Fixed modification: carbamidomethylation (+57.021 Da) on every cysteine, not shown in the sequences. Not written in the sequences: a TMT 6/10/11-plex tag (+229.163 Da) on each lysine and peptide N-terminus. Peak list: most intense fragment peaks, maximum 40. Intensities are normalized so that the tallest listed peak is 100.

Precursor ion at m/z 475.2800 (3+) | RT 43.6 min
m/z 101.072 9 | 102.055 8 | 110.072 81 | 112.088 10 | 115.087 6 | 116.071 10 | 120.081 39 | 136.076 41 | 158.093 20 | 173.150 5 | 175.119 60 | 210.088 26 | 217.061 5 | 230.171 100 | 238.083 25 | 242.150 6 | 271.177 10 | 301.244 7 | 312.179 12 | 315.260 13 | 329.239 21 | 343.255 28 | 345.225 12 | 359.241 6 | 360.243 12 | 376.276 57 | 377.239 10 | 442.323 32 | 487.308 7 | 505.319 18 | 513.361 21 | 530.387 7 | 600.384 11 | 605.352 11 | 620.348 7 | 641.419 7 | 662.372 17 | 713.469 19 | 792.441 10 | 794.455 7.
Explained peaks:
376.276 y1 +K
505.319 y2 +E
620.348 y3 +D
329.239 b1 +V
442.323 b2 +L
513.361 b3 +A
641.419 b4 +Q
487.308 y2-H2O
301.244 a1
101.072 imm Q
102.055 imm E
136.076 imm Y
230.171 cleaved tag
Sequence: VLAQYDEK (confidence 99%)
Mods: only the fixed ones | Elemental formula: C59[13C]8H108N12[15N]2O19 | Precursor error: +4.0 ppm | Share of listed intensity explained: 41% | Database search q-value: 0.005 | From protein: Cardiomyopathy-associated protein 5 (Cmya5, Q70KF4) | Taxon: Mus musculus | Stretches of unproven order: none

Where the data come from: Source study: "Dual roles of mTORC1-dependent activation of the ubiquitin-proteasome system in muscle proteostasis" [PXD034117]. Sample species: Mus musculus. Peptides were generated by digestion with trypsin. Spectra from Q Exactive HF.